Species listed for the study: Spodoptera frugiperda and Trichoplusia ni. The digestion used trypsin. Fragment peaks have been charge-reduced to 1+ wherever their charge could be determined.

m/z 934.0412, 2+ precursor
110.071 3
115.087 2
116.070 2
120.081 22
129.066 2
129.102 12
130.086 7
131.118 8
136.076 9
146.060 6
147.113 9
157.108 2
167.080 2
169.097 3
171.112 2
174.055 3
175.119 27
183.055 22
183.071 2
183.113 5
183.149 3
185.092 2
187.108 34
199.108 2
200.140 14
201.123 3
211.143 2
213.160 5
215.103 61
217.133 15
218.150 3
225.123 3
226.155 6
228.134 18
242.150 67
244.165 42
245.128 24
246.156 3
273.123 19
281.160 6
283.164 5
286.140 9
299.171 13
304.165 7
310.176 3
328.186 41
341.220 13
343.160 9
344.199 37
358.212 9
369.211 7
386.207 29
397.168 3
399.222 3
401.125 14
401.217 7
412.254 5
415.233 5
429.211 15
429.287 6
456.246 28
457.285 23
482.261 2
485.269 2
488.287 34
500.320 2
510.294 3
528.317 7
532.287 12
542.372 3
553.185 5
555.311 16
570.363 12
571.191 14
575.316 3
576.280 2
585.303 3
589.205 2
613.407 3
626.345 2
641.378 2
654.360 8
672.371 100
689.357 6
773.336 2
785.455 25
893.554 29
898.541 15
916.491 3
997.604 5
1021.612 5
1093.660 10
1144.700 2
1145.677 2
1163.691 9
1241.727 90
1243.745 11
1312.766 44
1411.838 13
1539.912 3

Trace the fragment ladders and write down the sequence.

From precursor m/z 934.0412 and charge 2+, the neutral mass comes to 1866.068 Da.

Beginning at water plus a proton (19.018), read the y ions from the C-terminus:
y1 147.113: +128.095 = K
y2 244.165: +97.052 = P
y4 488.287: +244.122 = a gap that fits F + P, or L/I + M (order open)
y5 575.316: +87.029 = S
y6 672.371: +97.055 = P
y7 785.455: +113.084 = L/I
y8 898.541: +113.086 = L/I
y9 997.604: +99.063 = V
y11 1241.727: +244.123 = a gap that fits F + P, or L/I + M (order open)
y12 1312.766: +71.039 = A
y13 1411.838: +99.072 = V
Step from the last y ion to MH+: 455.24 = a gap of unknown composition

The b series is read from the N-terminus and starts from a proton (1.007):
b2 215.103: +214.096 = a gap that fits D + V (order open)
b3 328.186: +113.083 = L/I
b4 456.246: +128.060 = Q
b5 555.311: +99.065 = V
b6 626.345: +71.034 = A

Combined: [gap 214.096]LQVA[gap 244.123]VLLPS[gap 244.122]PK. These steps give only the mass of each gap. Any L could be I.

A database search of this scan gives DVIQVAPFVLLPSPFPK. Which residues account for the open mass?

214.096 = DV (calculated 214.095)
244.123 = PF (calculated 244.121)
244.122 = PF (calculated 244.121)
Peptide mass: 1866.066 Da (calculated).

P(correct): 0.99
Peak labels: imm(F) (120.081), y1-H2O (129.102), y1-NH3 (130.086), y1 (147.113), int. PS-H2O (167.080), int. AP (169.097), int. VA (171.112), int. LP-CO (183.149), int. PS (185.092), a2 (187.108), int. QV-CO (200.140), int. LP (211.143), int. VI (213.160), b2 (215.103), int. PF-CO (217.133), y2-H2O (226.155), int. QV (228.134), int. IQ (242.150), y2 (244.165), int. PF (245.128), int. QVA (299.171), b3-H2O (310.176), b3 (328.186), int. VIQ (341.220), int. PFV (344.199), int. IQVA (412.254), int. VAPF (415.233), int. PSPF (429.211), b4 (456.246), y4 (488.287), b5 (555.311), int. PFVLL (570.363), y5 (575.316), b6 (626.345), y6-H2O (654.360), y6 (672.371), y7 (785.455), y8 (898.541), y9 (997.604), y11 (1241.727), y12 (1312.766), y13 (1411.838)